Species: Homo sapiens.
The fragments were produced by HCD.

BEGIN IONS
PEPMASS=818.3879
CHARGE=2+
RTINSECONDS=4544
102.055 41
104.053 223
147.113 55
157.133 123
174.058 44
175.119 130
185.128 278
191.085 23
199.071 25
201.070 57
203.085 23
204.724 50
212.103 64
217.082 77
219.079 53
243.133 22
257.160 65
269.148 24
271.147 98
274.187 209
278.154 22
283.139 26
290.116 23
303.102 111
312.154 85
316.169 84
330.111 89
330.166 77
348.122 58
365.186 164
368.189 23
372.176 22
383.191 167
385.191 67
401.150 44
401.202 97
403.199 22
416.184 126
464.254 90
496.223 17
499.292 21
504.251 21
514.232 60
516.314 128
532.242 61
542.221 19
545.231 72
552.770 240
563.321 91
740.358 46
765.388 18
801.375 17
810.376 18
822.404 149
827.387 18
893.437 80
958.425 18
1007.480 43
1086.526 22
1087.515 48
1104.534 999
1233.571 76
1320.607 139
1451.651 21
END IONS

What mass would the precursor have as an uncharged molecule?
The calculation (m/z − 1.00728) × 2 returns 1634.761 Da.

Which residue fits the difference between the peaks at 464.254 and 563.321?
The separation is 99.067, consistent with valine (V) at residue mass 99.068.

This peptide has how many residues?
16 amino acid residues.

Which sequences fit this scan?
LAMSEPNAGSDVVSMK
Chance of being right: 0.99
Next best: none

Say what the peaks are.
y1 +K (147.113) | y2 +M (278.154) | y3 +S (365.186) | y4 +V (464.254) | y5 +V (563.321) | y7 +SD (765.388) | y8 +G (822.404) | y9 +A (893.437) | y10 +N (1007.480) | y11 +P (1104.534) | y11^2 (552.770) | y12 +E (1233.571) | y13 +S (1320.607) | y14 +M (1451.651) | b2 +LA (185.128) | b3 +M (316.169) | b4 +S (403.199) | b5 +E (532.242) | b10 (958.425) | y11-18 (1086.526) | y11-17 (1087.515) | b4-18 (385.191) | b5-18 (514.232) | a2 (157.133) | a5 (504.251) | internal MS-28 (191.085) | internal SE-18 (199.071) | internal MS-18 (201.070) | internal AM (203.085) | internal PN (212.103) | internal SE (217.082) | internal MS (219.079) | internal PNA (283.139) | internal AMS (290.116) | internal MSE-18 (330.111) | internal MSE (348.122) | internal SDVV (401.202) | internal PNAGSD (542.221) | E immonium (102.055) | M immonium (104.053)

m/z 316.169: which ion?
Identity of m/z 316.169: b3 - the first 3 residues (LAM), charge 1+.

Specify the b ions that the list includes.
b2, b3, b4, b5 and b10.

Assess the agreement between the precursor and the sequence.
Referenced to the computed m/z of 818.3895, the error is -1.9 ppm.

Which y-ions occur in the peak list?
y1, y2, y3, y4, y5, y7, y8, y9, y10, y11, y12, y13 and y14.